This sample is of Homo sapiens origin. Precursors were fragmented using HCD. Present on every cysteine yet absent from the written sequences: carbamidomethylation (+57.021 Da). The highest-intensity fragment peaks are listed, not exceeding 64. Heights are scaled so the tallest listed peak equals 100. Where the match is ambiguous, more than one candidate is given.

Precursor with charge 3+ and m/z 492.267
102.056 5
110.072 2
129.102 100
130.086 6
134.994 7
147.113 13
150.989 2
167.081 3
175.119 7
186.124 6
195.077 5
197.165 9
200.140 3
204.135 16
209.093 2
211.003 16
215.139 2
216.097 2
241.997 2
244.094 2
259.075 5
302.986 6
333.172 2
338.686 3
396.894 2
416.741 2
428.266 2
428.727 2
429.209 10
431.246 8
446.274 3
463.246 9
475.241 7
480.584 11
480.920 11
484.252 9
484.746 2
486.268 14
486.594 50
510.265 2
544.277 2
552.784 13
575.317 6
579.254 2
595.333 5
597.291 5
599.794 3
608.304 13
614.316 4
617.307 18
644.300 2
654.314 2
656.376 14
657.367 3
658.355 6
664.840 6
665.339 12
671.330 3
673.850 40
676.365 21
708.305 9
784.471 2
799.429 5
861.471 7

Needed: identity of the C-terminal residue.
Lysine, K.

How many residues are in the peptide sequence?
It contains 13 residues.

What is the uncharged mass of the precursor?
The expression (m/z − 1.00728) × 3 evaluates to 1473.779 Da.

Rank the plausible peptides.
1) KLENEGKTENKGK	0.99

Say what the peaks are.
y1-H2O	129.102
parent-NH3^3	486.594
y12^2	673.850
y6	676.365
y11^2	617.307
y2	204.135
parent-H2O^3	486.268
y10^2	552.784
y11-H2O^2	608.304
y1	147.113
y12-NH3^2	665.339
NEGK internal	429.209
y8^2	431.246
y8	861.471
b12^2	664.840
y6-H2O	658.355
y5	575.317
y2-H2O	186.124
y1-NH3	130.086
b7	799.429
b5-NH3	597.291
immonium E	102.056
b5	614.316
y6^2	338.686
y4	446.274
b6	671.330
y10-NH3^2	544.277
EN-CO internal	216.097
EN internal	244.094
b6-NH3	654.314

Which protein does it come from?
Transcription elongation factor A protein-like 4 (TCEAL4, Q96EI5), residues 40 to 52.

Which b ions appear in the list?
b5, b6, b7 and b12.

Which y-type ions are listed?
y1, y2, y4, y5, y6, y8, y10, y11 and y12.

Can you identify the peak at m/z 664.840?
The annotation at m/z 664.840 is b12^2, which stands for the first 12 residues (KLENEGKTENKG), charge 2+.